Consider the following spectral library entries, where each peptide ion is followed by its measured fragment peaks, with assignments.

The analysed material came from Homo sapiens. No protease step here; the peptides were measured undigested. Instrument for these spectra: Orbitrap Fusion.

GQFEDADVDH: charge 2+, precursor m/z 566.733
84.045 2 E-H2O immonium
86.097 2
102.056 2 E immonium
110.072 6 H immonium
120.082 10 F immonium
129.067 4
141.067 2
152.036 5
156.079 13 y1
169.063 13 b2-NH3
173.486 6
186.089 27 b2
187.073 2 int DA
231.115 3
249.126 4 int FE-CO
253.096 5 y2-H2O
271.107 13 y2
277.121 3 int FE
288.137 3
302.100 3 int DAD
333.160 5 b3
370.176 5 y3
392.148 3 int FED
462.202 3 b4
474.197 5 y8(2+)
485.202 3 y4
538.228 2 y9(2+)
556.242 6 y5
557.730 4 prec-H2O(2+)
586.592 2
671.271 23 y6
704.277 3
774.508 2
782.306 4 y7-H2O
800.315 22 y7
927.108 2
947.385 78 y8
1097.422 6
1115.445 20
1132.469 100 prec
Reliability: confident

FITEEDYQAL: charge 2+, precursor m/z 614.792
86.095 22 L/I immonium
101.071 4 Q immonium
120.081 14 F immonium
132.102 27 y1
136.076 24 Y immonium
157.134 4
203.102 5 int TE-CO
203.139 29 y2
231.097 9 int TE
233.165 20 a2
251.103 4
261.160 10 b2
292.130 6 int YQ
331.199 3 y3
360.140 4 int TEE
362.207 5 b3
407.157 3 int DYQ
475.167 10 int TEED
494.262 3 y4
609.288 3 y5
620.294 8 b5
717.310 5 b6-H2O
735.320 27 b6
766.284 4
837.330 5
867.374 3 y7
870.387 3 a7
880.376 9 b7-H2O
898.386 15 b7
915.409 4
968.422 5 y8
1008.435 5 b8-H2O
1009.425 4 b8-NH3
1026.442 100 b8
1079.471 4 b9-H2O
1080.458 4 b9-NH3
1097.478 100 b9
1210.569 9
1227.707 11
1228.579 17 prec
Reliability: confident

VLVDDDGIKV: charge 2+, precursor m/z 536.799
84.080 4 K-NH3 immonium
86.096 20 L/I immonium
91.057 2
120.081 2
129.102 8
136.076 2
149.045 3
167.055 8
173.482 4
185.165 21 a2
213.160 13 b2
239.094 3
246.181 6 y2
256.166 2
263.106 3
281.051 2
299.062 38
344.977 6
359.028 6
369.249 2
403.110 3 int DDDG
415.037 8
468.319 2
503.107 6
519.139 6
603.325 14
646.340 3 y6
703.394 4
761.367 17 y7
775.445 2
811.435 3
827.415 5 b8
860.434 57 y8
873.416 5
937.635 4
973.518 10 y9
1007.209 11
1039.271 10
1072.608 100
1073.324 22
Reliability: confident

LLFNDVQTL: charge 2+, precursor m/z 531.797
84.044 8 Q-NH3 immonium
86.097 76 L/I immonium
89.059 15
101.071 7 Q immonium
120.081 28 F immonium
132.102 31 y1
133.086 10
173.129 13
173.483 14
199.181 29 a2
201.124 8
215.139 6 y2-H2O
227.176 22 b2
233.150 45 y2
262.119 7 int FN
265.122 5
326.171 6
329.146 7 int NDV
343.198 9 y3-H2O
361.209 8 y3
377.146 23 int FND
476.213 5 int FNDV
490.229 4 int LFND
521.808 7
523.297 7
523.805 10
589.298 6
603.314 14 b5
702.381 20 b6
801.376 5
813.413 10 b7-NH3
818.404 29 y7-H2O
830.441 48 b7
862.365 6
913.477 13 b8-H2O
931.487 51 b8
1023.593 6
1026.562 11
1041.605 31
1044.573 100
Reliability: confident